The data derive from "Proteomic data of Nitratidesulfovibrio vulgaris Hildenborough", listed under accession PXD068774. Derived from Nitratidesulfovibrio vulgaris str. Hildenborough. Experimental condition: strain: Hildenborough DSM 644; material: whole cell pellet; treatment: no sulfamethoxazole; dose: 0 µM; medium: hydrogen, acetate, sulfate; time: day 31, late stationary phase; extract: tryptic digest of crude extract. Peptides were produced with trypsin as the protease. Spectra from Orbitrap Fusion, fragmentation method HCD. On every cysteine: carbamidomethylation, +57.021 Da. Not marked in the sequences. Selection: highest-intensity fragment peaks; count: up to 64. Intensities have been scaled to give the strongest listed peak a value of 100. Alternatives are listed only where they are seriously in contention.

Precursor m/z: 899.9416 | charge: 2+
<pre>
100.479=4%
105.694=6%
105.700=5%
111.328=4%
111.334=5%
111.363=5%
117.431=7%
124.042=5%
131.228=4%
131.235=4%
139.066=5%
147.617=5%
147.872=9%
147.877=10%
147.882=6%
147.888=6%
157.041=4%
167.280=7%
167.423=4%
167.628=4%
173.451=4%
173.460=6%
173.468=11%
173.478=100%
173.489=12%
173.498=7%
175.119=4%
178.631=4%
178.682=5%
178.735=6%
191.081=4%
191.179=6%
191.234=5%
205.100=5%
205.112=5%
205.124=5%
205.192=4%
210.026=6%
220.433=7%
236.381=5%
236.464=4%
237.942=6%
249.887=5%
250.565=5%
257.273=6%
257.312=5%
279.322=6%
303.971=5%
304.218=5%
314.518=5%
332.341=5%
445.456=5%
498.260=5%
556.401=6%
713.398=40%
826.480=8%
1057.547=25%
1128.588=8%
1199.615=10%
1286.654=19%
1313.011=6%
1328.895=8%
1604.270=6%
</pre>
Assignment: SPAEQSAACALPEGLAAR
Confidence: fairly high
Lower-ranked matches: n/a
Elemental formula: C74H123N23O27S | Error: +0.4 ppm | Taxon: Nitratidesulfovibrio vulgaris | Observed mass: 1797.869 Da | Residues the ladder does not order: S1-Q5, C9-A10, P12-A17
Ions assigned:
<pre>
100.479=4% [unknown]
105.694=6% [unknown]
105.700=5% [unknown]
111.328=4% [unknown]
111.334=5% [unknown]
111.363=5% [unknown]
117.431=7% [unknown]
124.042=5% [unknown]
131.228=4% [unknown]
131.235=4% [unknown]
139.066=5% [unknown]
147.617=5% [unknown]
147.872=9% [unknown]
147.877=10% [unknown]
147.882=6% [unknown]
147.888=6% [unknown]
157.041=4% [unknown]
167.280=7% [unknown]
167.423=4% [unknown]
167.628=4% [unknown]
173.451=4% [unknown]
173.460=6% [unknown]
173.468=11% [unknown]
173.478=100% [unknown]
173.489=12% [unknown]
173.498=7% [unknown]
175.119=4% [y1]
178.631=4% [unknown]
178.682=5% [unknown]
178.735=6% [unknown]
191.081=4% [unknown]
191.179=6% [unknown]
191.234=5% [unknown]
205.100=5% [unknown]
205.112=5% [unknown]
205.124=5% [unknown]
205.192=4% [unknown]
210.026=6% [unknown]
220.433=7% [unknown]
236.381=5% [unknown]
236.464=4% [unknown]
237.942=6% [unknown]
249.887=5% [unknown]
250.565=5% [unknown]
257.273=6% [unknown]
257.312=5% [unknown]
279.322=6% [unknown]
303.971=5% [unknown]
304.218=5% [unknown]
314.518=5% [unknown]
332.341=5% [unknown]
445.456=5% [unknown]
498.260=5% [unknown]
556.401=6% [unknown]
713.398=40% [y7]
826.480=8% [y8]
1057.547=25% [y10]
1128.588=8% [y11]
1199.615=10% [y12]
1286.654=19% [y13]
1313.011=6% [unknown]
1328.895=8% [unknown]
1604.270=6% [unknown]
</pre>